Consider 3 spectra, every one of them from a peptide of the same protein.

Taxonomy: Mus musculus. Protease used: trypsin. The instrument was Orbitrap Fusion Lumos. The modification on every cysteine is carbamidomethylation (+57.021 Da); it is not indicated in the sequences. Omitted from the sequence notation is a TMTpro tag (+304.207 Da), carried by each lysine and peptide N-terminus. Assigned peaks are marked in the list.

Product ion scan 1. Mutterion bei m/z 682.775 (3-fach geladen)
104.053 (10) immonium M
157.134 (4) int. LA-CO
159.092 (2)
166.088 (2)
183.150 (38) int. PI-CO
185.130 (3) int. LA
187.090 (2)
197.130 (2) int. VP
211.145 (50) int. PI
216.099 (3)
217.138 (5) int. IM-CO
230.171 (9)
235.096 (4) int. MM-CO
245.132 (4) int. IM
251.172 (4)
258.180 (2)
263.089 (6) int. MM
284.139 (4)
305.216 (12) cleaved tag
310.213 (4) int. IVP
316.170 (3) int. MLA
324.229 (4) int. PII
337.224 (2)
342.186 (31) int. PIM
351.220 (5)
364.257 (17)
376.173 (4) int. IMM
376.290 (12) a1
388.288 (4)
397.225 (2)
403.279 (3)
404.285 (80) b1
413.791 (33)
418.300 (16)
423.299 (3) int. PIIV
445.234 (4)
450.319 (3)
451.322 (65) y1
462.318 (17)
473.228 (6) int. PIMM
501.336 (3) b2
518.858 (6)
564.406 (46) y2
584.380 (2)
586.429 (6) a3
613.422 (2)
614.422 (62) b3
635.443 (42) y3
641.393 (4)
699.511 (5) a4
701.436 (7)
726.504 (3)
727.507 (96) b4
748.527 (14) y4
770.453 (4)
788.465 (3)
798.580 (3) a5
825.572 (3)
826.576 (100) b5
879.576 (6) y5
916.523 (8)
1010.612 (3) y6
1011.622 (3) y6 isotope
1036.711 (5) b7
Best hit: VPIIVPIMMLAIK - 99%

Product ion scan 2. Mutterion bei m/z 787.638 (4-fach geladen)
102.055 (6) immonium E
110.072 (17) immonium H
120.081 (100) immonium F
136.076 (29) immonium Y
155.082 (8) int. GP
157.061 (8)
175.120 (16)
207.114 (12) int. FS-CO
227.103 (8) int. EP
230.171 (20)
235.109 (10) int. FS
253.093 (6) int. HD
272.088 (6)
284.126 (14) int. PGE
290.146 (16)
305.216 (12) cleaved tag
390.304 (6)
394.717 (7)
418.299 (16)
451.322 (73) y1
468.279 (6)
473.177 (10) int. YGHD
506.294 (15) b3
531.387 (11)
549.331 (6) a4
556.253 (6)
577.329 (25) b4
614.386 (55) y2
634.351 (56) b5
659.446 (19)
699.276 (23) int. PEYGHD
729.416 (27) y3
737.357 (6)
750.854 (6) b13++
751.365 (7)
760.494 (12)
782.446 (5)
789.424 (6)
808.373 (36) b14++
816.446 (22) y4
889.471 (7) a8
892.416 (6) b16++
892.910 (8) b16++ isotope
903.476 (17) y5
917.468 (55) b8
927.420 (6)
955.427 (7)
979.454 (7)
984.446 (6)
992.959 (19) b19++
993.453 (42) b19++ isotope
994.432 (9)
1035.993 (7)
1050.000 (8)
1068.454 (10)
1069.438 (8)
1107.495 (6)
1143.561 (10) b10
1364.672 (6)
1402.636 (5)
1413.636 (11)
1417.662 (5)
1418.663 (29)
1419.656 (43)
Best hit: GGSAGPGEPEYGHDPASGGIFSSDYK - 99%

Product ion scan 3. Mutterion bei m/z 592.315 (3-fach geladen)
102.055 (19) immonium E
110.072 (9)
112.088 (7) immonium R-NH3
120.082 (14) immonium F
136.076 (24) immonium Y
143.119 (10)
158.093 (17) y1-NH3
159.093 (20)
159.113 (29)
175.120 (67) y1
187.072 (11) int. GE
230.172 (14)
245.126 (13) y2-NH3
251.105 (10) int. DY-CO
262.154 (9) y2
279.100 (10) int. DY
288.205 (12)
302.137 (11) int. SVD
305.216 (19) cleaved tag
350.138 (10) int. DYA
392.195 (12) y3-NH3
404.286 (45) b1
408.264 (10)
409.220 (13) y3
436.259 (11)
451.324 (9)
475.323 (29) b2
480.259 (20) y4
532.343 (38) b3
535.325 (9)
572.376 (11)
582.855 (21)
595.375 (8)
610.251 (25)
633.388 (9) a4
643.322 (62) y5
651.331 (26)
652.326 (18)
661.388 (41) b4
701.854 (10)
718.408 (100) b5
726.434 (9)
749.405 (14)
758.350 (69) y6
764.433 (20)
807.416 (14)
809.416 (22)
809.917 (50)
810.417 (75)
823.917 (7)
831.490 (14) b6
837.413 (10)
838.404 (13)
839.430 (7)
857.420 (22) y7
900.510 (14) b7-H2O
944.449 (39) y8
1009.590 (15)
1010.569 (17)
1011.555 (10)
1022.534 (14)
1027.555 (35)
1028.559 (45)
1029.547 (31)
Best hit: VAGEGLSVDYAFSR - 99%

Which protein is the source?
AP-3 complex subunit beta-2 (Ap3b2, Q9JME5).

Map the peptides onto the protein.
GGSAGPGEPEYGHDPASGGIFSSDYK (12-37), VPIIVPIMMLAIK (139-151), VAGEGLSVDYAFSR (866-879).

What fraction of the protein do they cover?
Of 1082 residues, they cover 53 (5%).